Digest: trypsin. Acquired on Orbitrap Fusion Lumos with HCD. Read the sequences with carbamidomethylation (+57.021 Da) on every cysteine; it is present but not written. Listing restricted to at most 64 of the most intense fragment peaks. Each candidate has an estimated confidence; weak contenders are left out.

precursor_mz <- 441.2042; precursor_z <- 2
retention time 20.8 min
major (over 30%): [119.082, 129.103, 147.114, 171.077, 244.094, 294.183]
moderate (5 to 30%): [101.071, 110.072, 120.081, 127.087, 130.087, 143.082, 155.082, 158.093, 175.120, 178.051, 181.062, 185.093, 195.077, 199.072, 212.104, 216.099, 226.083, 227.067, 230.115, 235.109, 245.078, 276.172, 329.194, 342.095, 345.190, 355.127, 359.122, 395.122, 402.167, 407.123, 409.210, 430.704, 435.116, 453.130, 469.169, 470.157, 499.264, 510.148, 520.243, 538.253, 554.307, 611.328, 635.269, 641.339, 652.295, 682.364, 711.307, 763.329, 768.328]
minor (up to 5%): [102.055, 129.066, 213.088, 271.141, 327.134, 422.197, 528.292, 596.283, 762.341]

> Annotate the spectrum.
[(147.11, "y(1) +K"), (294.18, "y(2) +F"), (409.21, "y(3) +D"), (538.25, "y(4) +E"), (652.30, "y(5) +N"), (230.12, "b(2) +TQ"), (129.10, "y(1)-H2O"), (130.09, "y(1)-NH3"), (276.17, "y(2)-H2O"), (520.24, "y(4)-H2O"), (635.27, "y(5)-NH3"), (762.34, "y(6)-H2O"), (763.33, "y(6)-NH3"), (212.10, "b(2)-H2O"), (213.09, "b(2)-NH3"), (327.13, "b(3)-NH3"), (359.12, "NED internal"), (101.07, "Q immonium"), (102.06, "E immonium"), (120.08, "F immonium")]

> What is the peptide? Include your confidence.
TQNEDFK
ID confidence: 0.99
Not ruled out: none in contention

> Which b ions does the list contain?
b2.

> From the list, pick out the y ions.
y1, y2, y3, y4 and y5.

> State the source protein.
Laminin subunit alpha-3 (LAMA3, Q16787), residues 2323 to 2329.